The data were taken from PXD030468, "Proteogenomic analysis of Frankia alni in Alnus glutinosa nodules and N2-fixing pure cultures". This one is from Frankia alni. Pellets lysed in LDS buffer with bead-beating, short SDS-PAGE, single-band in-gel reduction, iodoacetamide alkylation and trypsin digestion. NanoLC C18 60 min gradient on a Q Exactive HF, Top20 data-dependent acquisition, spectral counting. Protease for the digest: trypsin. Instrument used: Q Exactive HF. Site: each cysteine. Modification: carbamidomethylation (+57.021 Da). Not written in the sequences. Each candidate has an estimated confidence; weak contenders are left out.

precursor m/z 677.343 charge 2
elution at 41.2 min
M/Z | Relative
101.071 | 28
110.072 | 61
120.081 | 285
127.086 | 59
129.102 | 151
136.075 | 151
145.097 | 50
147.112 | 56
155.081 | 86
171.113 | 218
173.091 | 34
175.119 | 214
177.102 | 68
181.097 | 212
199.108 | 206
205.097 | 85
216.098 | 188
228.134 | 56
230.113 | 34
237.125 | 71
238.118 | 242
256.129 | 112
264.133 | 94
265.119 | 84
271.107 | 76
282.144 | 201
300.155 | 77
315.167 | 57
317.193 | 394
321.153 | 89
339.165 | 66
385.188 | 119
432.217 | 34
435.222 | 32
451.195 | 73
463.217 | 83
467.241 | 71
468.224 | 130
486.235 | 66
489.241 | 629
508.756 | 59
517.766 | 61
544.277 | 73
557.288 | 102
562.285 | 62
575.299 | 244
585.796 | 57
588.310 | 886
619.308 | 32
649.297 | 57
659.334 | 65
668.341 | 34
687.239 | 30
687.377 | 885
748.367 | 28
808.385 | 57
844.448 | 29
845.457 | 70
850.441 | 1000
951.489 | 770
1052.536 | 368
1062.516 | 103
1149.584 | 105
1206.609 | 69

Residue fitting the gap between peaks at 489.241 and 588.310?
Between the peaks lies a gap of 99.069, matching valine (V), for which the residue mass is 99.068.

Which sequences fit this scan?
FGPTTYVVGDAAR [99%]

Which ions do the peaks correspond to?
{"850.441": "y8", "588.310": "y6", "687.377": "y7", "951.489": "y9", "489.241": "y5", "317.193": "y3", "1052.536": "y10", "120.081": "imm(F)", "575.299": "y11^2", "238.118": "internal-GPT-18", "171.113": "internal-PT-28", "175.119": "y1", "181.097": "internal-PT-18", "199.108": "internal-PT", "282.144": "internal-PTT-18", "136.075": "imm(Y)", "385.188": "b4-18", "256.129": "internal-GPT", "1149.584": "y11", "155.081": "internal-GP", "205.097": "b2", "265.119": "internal-TY", "463.217": "internal-PTTY", "300.155": "internal-PTT", "467.241": "y9-18^2", "237.125": "internal-TY-28", "1206.609": "y12", "177.102": "a2", "486.235": "b5-18", "562.285": "internal-PTTYV", "517.766": "y10-18^2", "127.086": "internal-GP-28", "649.297": "b6-18", "432.217": "y4", "668.341": "precursor-18^2", "748.367": "b7-18"}

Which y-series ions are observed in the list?
y1, y3, y4, y5, y6, y7, y8, y9, y10, y11 and y12.

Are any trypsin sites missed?
No, none.

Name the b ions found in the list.
b2.

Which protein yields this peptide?
Acetate--CoA ligase (acs, Q0RDF8), residues 533 to 545.